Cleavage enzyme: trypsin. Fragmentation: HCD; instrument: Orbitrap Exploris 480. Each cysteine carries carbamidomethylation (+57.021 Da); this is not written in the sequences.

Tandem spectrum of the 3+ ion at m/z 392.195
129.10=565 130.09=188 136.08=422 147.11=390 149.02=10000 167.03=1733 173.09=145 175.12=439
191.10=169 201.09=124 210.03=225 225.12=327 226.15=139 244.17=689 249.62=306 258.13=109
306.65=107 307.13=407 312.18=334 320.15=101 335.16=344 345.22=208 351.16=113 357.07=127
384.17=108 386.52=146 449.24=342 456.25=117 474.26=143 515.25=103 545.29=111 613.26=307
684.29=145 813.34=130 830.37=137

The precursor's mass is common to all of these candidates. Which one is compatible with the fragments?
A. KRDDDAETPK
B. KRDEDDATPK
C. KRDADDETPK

Pick A, KRDDDAETPK. b and y ions matched to peaks: 9 for A, 4 for B and 6 for C.

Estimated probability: 0.99
Interpreted peaks: 129.10 y1-H2O, 130.09 y1-NH3, 147.11 y1, 226.15 y2-H2O, 244.17 y2, 249.62 b4-NH3^2, 258.13 b4^2, 307.13 b5-NH3^2, 345.22 y3, 351.16 b6^2, 386.52 parent-NH3^3, 456.25 y4-H2O, 474.26 y4, 515.25 b4, 545.29 y5, 613.26 b5-NH3, 684.29 b6-NH3, 813.34 b7-NH3, 830.37 b7